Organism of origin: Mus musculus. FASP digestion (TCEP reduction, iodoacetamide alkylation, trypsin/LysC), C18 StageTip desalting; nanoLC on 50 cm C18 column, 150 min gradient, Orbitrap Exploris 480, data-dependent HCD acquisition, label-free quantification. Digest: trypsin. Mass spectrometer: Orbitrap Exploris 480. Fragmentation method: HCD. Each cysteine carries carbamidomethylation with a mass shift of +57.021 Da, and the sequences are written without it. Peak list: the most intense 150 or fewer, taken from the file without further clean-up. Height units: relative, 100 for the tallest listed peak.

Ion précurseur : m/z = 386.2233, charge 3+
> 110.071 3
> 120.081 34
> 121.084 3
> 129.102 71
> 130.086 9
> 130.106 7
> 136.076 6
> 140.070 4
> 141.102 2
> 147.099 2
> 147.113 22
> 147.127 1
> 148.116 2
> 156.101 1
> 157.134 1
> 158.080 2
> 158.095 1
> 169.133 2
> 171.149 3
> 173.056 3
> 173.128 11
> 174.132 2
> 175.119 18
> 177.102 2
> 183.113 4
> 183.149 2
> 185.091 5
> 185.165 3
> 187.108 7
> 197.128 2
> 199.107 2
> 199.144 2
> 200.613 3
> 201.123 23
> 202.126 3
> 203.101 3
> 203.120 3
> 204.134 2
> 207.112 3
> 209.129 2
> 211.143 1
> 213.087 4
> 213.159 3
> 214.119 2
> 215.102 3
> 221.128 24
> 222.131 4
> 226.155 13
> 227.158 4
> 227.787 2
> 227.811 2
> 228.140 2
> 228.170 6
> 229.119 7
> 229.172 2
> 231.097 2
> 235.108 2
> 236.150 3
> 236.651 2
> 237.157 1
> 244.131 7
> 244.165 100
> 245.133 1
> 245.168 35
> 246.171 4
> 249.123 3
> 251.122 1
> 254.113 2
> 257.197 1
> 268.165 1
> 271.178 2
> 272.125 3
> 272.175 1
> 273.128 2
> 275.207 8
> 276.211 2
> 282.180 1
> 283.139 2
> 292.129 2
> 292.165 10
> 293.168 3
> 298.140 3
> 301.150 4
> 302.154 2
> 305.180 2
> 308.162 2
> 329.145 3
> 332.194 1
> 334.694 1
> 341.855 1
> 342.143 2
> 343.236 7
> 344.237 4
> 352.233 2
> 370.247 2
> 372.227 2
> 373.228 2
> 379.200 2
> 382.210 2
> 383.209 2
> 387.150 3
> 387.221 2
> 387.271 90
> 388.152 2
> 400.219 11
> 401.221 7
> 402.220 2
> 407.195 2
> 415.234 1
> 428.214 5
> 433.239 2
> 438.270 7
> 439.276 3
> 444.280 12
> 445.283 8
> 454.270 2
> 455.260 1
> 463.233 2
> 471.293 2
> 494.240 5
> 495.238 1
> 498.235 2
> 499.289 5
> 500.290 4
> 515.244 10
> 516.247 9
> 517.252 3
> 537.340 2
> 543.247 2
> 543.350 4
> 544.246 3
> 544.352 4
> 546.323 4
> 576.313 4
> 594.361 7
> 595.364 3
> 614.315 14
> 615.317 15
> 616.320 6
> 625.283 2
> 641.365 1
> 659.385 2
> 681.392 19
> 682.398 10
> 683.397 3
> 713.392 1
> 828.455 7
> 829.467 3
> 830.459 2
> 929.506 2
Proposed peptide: VKGDVDVTVPK [0.95]; VKGDVDVSLPK [0.05]
Another sequence also explains some of the peaks.
Modifications: none
Molecular formula: C51H89N13O17
Intensity explained: 39%
From protein: AHNAK nucleoprotein (Ahnak, E9Q616)
Residues: 2115-2125
Order taken from the database: V1-K2, G3-D4
Fragment ions for the first candidate: y1 147.11, y2 244.17, y3 343.24, y4 444.28, y5 543.35, y5++ 272.18, y9 929.51, b2 228.17, b4 400.22, b4++ 200.61, b5 499.29, b6 614.32, b7 713.39, y1-H2O 129.10, y1-NH3 130.09, y2-H2O 226.16, b2-NH3 211.14, b3-NH3 268.17, b4-H2O 382.21, a3 257.20, a4 372.23, a5 471.29, int. GDV 272.13, int. KGD 301.15, int. GDVD 387.15, y1-H2O isotope 130.11, y1 isotope 148.12, y2-H2O isotope 227.16, b2 isotope 229.17, y2 isotope 245.17, y2 2nd isotope 246.17, y3 isotope 344.24
Another precursor seems to contribute: VETFSGVYKK, 3+, precursor 386.54. Ions: b2 229.12, y2 275.21, y3 438.27, y4 537.34, y5 594.36, y6 681.39